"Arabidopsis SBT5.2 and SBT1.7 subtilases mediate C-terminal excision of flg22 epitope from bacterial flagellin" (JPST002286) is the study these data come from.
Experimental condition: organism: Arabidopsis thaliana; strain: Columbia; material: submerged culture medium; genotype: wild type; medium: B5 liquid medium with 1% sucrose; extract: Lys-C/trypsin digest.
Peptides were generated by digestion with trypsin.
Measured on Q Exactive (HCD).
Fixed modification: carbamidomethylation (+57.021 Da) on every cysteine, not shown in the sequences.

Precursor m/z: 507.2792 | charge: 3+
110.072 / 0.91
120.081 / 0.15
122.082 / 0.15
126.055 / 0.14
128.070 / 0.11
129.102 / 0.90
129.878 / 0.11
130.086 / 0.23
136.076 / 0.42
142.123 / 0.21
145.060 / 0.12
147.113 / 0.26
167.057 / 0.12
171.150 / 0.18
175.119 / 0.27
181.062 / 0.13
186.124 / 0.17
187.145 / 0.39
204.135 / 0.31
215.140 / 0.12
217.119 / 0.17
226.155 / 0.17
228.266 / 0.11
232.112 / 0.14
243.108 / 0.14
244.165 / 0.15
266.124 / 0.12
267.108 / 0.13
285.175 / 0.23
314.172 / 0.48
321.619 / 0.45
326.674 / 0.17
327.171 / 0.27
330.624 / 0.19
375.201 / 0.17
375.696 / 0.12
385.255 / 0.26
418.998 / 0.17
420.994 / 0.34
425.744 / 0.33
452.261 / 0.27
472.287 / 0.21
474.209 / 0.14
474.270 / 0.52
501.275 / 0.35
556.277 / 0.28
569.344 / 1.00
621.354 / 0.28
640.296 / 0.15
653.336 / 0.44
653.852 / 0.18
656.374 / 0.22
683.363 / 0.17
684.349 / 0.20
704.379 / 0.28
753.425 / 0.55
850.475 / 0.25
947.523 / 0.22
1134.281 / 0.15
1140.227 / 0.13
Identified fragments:
569.344 → y5
753.425 → y7
474.270 → y9^2
653.336 → b6-NH3
501.275 → parent-H2O^3
425.744 → y8^2
556.277 → b5-NH3
175.119 → y1
327.171 → b6-NH3^2
385.255 → y3
850.475 → y8
285.175 → y5^2
656.374 → y6
947.523 → y9
472.287 → y4
326.674 → b6-H2O^2
375.201 → b7-H2O^2
243.108 → b2
375.696 → b7-NH3^2
Top hit: QNTTKPPPSPSPLR (confidence 0.99)
Modifications: none
Molecular formula: C66H110N20O21
Theoretical neutral mass: 1518.8154 Da
Error: +0.2 ppm
Bond coverage: 9 of 13
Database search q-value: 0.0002
Neutral mass: 1518.816 Da